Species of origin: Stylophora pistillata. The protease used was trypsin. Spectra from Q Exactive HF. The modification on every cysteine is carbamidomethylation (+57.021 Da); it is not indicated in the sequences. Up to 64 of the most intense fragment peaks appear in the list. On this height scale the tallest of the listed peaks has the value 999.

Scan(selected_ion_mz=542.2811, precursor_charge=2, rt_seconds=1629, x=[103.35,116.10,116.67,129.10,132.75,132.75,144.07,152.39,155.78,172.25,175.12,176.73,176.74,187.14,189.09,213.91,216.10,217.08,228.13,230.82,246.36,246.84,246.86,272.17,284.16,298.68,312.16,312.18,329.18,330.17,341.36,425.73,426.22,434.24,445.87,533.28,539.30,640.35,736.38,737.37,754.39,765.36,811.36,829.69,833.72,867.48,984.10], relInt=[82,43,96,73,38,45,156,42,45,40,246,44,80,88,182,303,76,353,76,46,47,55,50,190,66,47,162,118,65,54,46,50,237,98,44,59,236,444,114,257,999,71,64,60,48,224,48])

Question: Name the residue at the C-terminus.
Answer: R, arginine.

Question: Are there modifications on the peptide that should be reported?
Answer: None.

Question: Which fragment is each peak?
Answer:
- y1 +R, 175.12
- y2 +H, 312.18
- y3 +N, 426.22
- y4 +I, 539.30
- y5 +T, 640.35
- y6 +N, 754.39
- y7 +I, 867.48
- y7++, 434.24
- b2 +DT, 217.08
- b3 +I, 330.17
- y6-H2O, 736.38
- y6-NH3, 737.37
- y7-NH3++, 425.73
- b3-H2O, 312.16
- a2, 189.09
- precursor-H2O++, 533.28
- int NT, 216.10
- int IN, 228.13
- int TIN, 329.18

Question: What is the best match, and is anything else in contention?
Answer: DTINTINHR, 0.99